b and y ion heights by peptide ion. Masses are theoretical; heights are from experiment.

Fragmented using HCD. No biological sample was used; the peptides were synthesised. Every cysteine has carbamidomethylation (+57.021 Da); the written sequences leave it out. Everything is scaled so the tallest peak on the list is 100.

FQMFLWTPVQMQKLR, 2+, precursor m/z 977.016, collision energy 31
175.119 -- 7 = y1,
276.134 -- 64 = b2,
288.203 -- 3 = y2,
407.175 -- 32 = b3,
416.298 -- 3 = y3,
500.292 -- 5 = y8++,
544.357 -- 3 = y4,
550.816 -- 3 = y9++,
554.243 -- 10 = b4,
643.856 -- 6 = y10++,
667.327 -- 7 = b5,
675.397 -- 5 = y5,
700.398 -- 4 = y11++,
773.932 -- 6 = y12++,
803.456 -- 5 = y6,
839.452 -- 6 = y13++,
853.407 -- 6 = b6,
902.524 -- 3 = y7,
903.481 -- 4 = y14++,
954.454 -- 6 = b7,
999.577 -- 100 = y8,
1100.625 -- 68 = y9,
1286.704 -- 84 = y10,
1399.788 -- 29 = y11,
1546.856 -- 15 = y12,
1677.897 -- 15 = y13

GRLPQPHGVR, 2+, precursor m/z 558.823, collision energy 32
175.119 -- 100 = y1,
214.130 -- 45 = b2,
274.187 -- 11 = y2,
327.214 -- 13 = b3,
331.209 -- 10 = y3,
393.722 -- 8 = b7++,
395.720 -- 32 = y7++,
422.233 -- 22 = b8++,
452.262 -- 13 = y8++,
471.767 -- 32 = b9++,
552.325 -- 24 = b5,
565.320 -- 41 = y5,
693.379 -- 9 = y6,
786.437 -- 9 = b7,
790.432 -- 83 = y7,
903.516 -- 50 = y8,
942.527 -- 28 = b9

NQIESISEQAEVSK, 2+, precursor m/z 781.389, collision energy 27
147.113 -- 2 = y1,
234.145 -- 15 = y2,
243.109 -- 100 = b2,
333.213 -- 9 = y3,
356.193 -- 39 = b3,
462.256 -- 9 = y4,
485.235 -- 15 = b4,
533.293 -- 8 = y5,
539.275 -- 1 = y10++,
572.267 -- 5 = b5,
660.338 -- 2 = y12++,
661.352 -- 9 = y6,
685.352 -- 2 = b6,
724.367 -- 1 = y13++,
772.384 -- 5 = b7,
790.394 -- 10 = y7,
877.426 -- 60 = y8,
990.510 -- 20 = y9,
1077.542 -- 54 = y10,
1206.585 -- 82 = y11,
1229.564 -- 1 = b11,
1319.669 -- 63 = y12,
1328.633 -- 1 = b12

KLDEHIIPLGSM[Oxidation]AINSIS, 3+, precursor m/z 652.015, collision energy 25
106.050 -- 11 = y1,
110.071 -- 1 = imm H,
219.134 -- 10 = y2,
242.186 -- 1 = b2,
306.166 -- 3 = y3,
312.161 -- 2 = b5++,
357.213 -- 2 = b3,
368.703 -- 10 = b6++,
420.209 -- 3 = y4,
425.245 -- 47 = b7++,
473.771 -- 4 = b8++,
530.313 -- 6 = b9++,
558.824 -- 4 = b10++,
602.340 -- 9 = b11++,
623.315 -- 8 = b5,
675.858 -- 17 = b12++,
711.376 -- 62 = b13++,
736.399 -- 14 = b6,
767.919 -- 51 = b14++,
824.940 -- 29 = b15++,
849.483 -- 51 = b7,
868.456 -- 100 = b16++,
924.998 -- 12 = b17++,
1105.556 -- 2 = y11

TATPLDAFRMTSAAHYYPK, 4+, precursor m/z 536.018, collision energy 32
147.113 -- 24 = y1,
173.092 -- 86 = b2,
244.166 -- 77 = y2,
274.140 -- 18 = b3,
354.179 -- 12 = y5++,
371.193 -- 2 = b4,
389.698 -- 4 = y6++,
407.229 -- 19 = y3,
468.732 -- 7 = y8++,
491.243 -- 2 = y12+++,
514.922 -- 11 = y13+++,
519.256 -- 9 = y9++,
553.265 -- 16 = y14+++,
570.292 -- 15 = y4,
590.959 -- 20 = y15+++,
623.310 -- 100 = y16+++,
656.993 -- 16 = y17+++,
707.351 -- 10 = y5,
717.856 -- 5 = b14++,
736.361 -- 9 = y12++,
771.880 -- 20 = y13++,
778.388 -- 8 = y6,
829.393 -- 66 = y14++,
849.425 -- 4 = y7,
885.935 -- 34 = y15++,
934.462 -- 7 = y16++,
936.457 -- 4 = y8

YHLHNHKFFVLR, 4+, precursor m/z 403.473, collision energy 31
144.605 -- 1 = y2++,
175.119 -- 44 = y1,
194.139 -- 3 = y3++,
267.674 -- 2 = y4++,
276.140 -- 7 = b4++,
288.203 -- 100 = y2,
301.130 -- 56 = b2,
310.828 -- 2 = b7+++,
316.192 -- 5 = y7+++,
333.161 -- 4 = b5++,
341.208 -- 1 = y5++,
359.851 -- 6 = b8+++,
387.271 -- 73 = y3,
401.691 -- 2 = b6++,
405.255 -- 7 = y6++,
408.874 -- 1 = b9+++,
414.214 -- 15 = b3,
437.588 -- 7 = y10+++,
441.896 -- 1 = b10+++,
465.738 -- 8 = b7++,
473.785 -- 11 = y7++,
483.274 -- 20 = y11+++,
530.806 -- 8 = y8++,
534.340 -- 59 = y4,
539.273 -- 8 = b8++,
551.273 -- 3 = b4,
599.336 -- 11 = y9++,
612.807 -- 2 = b9++,
655.878 -- 5 = y10++,
665.315 -- 2 = b5,
681.408 -- 48 = y5,
802.374 -- 2 = b6,
809.503 -- 12 = y6,
946.562 -- 3 = y7,
1060.605 -- 2 = y8

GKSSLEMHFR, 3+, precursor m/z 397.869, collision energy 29
175.119 -- 30 = y1,
186.124 -- 31 = b2,
230.127 -- 27 = y3++,
273.156 -- 2 = b3,
295.647 -- 19 = y4++,
322.187 -- 46 = y2,
360.168 -- 8 = y5++,
416.710 -- 33 = y6++,
459.246 -- 78 = y3,
460.226 -- 34 = y7++,
473.272 -- 4 = b5,
503.742 -- 43 = y8++,
509.245 -- 2 = b9++,
590.287 -- 85 = y4,
602.314 -- 4 = b6,
719.329 -- 100 = y5,
832.413 -- 35 = y6,
919.445 -- 7 = y7

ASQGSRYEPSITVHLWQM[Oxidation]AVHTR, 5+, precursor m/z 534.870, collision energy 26
159.076 -- 66 = b2,
175.119 -- 7 = y1,
207.116 -- 11 = y3++,
276.167 -- 12 = y2,
365.687 -- 6 = y6++,
386.534 -- 5 = y9+++,
413.226 -- 65 = y3,
432.221 -- 26 = y10+++,
440.201 -- 9 = b8++,
498.926 -- 17 = y12+++,
512.294 -- 36 = y4,
522.756 -- 25 = y8++,
536.621 -- 9 = y13+++,
565.631 -- 11 = y14+++,
579.298 -- 33 = y9++,
583.331 -- 37 = y5,
587.290 -- 6 = b6,
597.982 -- 100 = y15+++,
647.827 -- 52 = y10++,
688.844 -- 9 = b13++,
697.362 -- 22 = y11++,
730.366 -- 14 = y6,
747.885 -- 58 = y12++,
795.402 -- 41 = y20+++,
804.427 -- 23 = y13++,
847.943 -- 25 = y14++,
858.425 -- 10 = y7,
879.396 -- 16 = b8,
896.470 -- 16 = y15++,
1044.502 -- 16 = b18++,
1044.504 -- 16 = y8,
1157.588 -- 7 = y9

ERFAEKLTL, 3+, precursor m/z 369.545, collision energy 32
132.102 -- 100 = y1,
233.150 -- 23 = y2,
286.151 -- 59 = b2,
433.219 -- 37 = b3,
504.257 -- 38 = b4,
633.299 -- 64 = b5,
761.394 -- 27 = b6

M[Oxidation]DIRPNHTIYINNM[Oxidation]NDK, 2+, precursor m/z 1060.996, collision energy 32
262.140 -- 13 = y2,
376.183 -- 21 = y3,
523.218 -- 17 = y4,
532.255 -- 13 = b4,
629.306 -- 11 = b10++,
629.308 -- 11 = b5,
637.261 -- 17 = y5,
751.304 -- 15 = y6,
799.891 -- 9 = b13++,
864.388 -- 13 = y7,
929.965 -- 100 = y15++,
1027.451 -- 20 = y8,
1094.541 -- 30 = b9,
1257.604 -- 12 = b10,
1370.688 -- 13 = b11,
1484.731 -- 9 = b12

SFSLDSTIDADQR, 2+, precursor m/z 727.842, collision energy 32
175.119 -- 9 = y1,
235.108 -- 64 = b2,
303.178 -- 100 = y2,
322.140 -- 45 = b3,
359.180 -- 1 = y6++,
418.204 -- 10 = y3,
435.224 -- 2 = b4,
489.242 -- 39 = y4,
550.251 -- 6 = b5,
604.269 -- 48 = y5,
610.791 -- 1 = y11++,
637.283 -- 1 = b6,
717.353 -- 35 = y6,
738.330 -- 1 = b7,
818.400 -- 32 = y7,
851.415 -- 1 = b8,
905.432 -- 65 = y8,
966.441 -- 1 = b9,
1020.459 -- 81 = y9,
1133.543 -- 21 = y10,
1220.575 -- 36 = y11